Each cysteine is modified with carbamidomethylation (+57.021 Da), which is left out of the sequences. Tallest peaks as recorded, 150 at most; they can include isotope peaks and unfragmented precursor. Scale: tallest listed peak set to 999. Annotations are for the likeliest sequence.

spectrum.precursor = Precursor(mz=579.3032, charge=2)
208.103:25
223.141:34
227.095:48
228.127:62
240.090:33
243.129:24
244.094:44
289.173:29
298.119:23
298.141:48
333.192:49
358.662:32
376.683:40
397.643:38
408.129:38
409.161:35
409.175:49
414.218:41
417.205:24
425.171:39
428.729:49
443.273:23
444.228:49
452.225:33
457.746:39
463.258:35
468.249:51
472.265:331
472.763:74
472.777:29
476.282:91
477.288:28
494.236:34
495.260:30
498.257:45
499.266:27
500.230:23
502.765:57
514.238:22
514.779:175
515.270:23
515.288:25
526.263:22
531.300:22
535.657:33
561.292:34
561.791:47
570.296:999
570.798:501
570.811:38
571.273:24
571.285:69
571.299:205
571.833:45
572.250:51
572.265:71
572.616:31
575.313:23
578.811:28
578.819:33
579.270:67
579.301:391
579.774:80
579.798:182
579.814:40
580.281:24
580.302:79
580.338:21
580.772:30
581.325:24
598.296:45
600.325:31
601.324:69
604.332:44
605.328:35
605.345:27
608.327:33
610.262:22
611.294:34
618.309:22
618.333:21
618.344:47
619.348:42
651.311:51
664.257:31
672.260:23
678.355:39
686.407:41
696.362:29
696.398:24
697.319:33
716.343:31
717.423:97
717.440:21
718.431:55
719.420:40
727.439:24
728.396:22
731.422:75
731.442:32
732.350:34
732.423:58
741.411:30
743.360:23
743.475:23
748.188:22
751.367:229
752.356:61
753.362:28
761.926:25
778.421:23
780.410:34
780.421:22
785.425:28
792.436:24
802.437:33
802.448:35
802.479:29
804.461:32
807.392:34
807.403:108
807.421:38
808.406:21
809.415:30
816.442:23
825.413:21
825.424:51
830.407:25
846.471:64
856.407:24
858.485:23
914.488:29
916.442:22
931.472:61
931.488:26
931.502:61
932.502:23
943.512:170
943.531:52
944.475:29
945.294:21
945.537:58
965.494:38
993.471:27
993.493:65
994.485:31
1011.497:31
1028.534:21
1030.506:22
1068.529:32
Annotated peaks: 298.141 internal PEA | 333.192 y2 | 409.175 b4-H2O | 444.228 y3-H2O | 457.746 y7-NH3++ | 514.779 y8++ | 570.296 parent-H2O++ | 570.798 parent-H2O++ isotope | 579.301 parent++ | 579.798 parent++ isotope | 580.302 parent++ 2nd isotope | 600.325 y4-H2O | 618.344 y4 | 678.355 b6-H2O | 696.362 b6 | 731.422 y5 | 732.423 y5 isotope | 785.425 y6-NH3 | 802.448 y6 | 807.403 b7-H2O | 808.406 b7-H2O isotope | 825.424 b7 | 914.488 y7-NH3 | 931.502 y7 | 932.502 y7 isotope | 993.471 b8-H2O | 1011.497 b8 | 1028.534 y8
Sequence: EPEAIREWK
Assignment confidence: confident, 99%
Mods: none; Formula: C52H80N14O16; Calculated mass: 1156.5877 Da; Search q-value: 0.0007; Protein: FAD-binding PCMH-type domain-containing protein (NEF87_004856, A0ABY6I174); Location: 336-344; Observed mass: 1156.592 Da; Stretches of unproven order: none

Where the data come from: In terms of species, the sample is from Candidatus Lokiarchaeum ossiferum. Sample details: material: formaldehyde-crosslinked cell lysate; treatment: anti-Lokiactin antibody pull-down; extract: immunoprecipitation, on-bead digest. Cleaved with trypsin. MS instrument: timsTOF HT.